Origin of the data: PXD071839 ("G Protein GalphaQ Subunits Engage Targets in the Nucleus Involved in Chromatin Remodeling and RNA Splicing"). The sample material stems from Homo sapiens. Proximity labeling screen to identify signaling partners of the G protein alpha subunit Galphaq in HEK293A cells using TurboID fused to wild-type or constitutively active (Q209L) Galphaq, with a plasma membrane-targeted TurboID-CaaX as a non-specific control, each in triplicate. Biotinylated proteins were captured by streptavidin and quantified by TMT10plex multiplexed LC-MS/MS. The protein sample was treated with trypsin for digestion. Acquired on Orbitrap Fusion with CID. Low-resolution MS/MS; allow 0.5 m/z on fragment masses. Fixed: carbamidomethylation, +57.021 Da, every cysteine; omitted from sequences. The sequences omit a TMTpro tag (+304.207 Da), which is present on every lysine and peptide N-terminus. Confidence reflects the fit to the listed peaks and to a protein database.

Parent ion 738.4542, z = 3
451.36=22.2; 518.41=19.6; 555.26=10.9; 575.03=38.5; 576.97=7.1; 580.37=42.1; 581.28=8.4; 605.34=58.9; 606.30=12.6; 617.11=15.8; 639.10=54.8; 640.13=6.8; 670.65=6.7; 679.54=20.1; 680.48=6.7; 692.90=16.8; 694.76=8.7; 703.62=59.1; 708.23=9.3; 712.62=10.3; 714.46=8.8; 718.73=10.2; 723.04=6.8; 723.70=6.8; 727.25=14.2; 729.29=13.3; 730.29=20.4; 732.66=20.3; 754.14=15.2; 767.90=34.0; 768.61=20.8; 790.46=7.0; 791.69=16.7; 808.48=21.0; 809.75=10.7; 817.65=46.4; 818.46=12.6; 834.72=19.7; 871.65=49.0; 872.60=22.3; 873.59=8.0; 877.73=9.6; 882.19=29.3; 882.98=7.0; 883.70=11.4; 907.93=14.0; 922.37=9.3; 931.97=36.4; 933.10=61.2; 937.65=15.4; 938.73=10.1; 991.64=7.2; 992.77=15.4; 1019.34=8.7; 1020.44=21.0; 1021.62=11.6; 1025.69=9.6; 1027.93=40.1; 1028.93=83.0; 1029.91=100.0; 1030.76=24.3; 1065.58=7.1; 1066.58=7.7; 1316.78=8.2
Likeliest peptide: KVAQLQEEVEK (high)
Formula: C80[13C]21H172N18[15N]6O29
Theoretical neutral mass: 2212.3249 Da
Backbone bonds with an ion: 7 of 10
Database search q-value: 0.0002
Protein: Pericentrin (PCNT, O95613)
Organism: Homo sapiens
Annotated peaks:
- 451.36: y1
- 580.37: y2
- 679.54: y3
- 808.48: y4
- 937.65: y5
- 1065.58: y6
- 518.41: b4^2+
- 575.03: b5^2+
- 639.10: b6^2+
- 703.62: b7^2+
- 767.90: b8^2+
- 817.65: b9^2+
- 882.19: b10^2+
- 790.46: y4-H2O
- 732.66: prec-H2O^3+
- 581.28: y2 isotope
- 680.48: y3 isotope
- 938.73: y5 isotope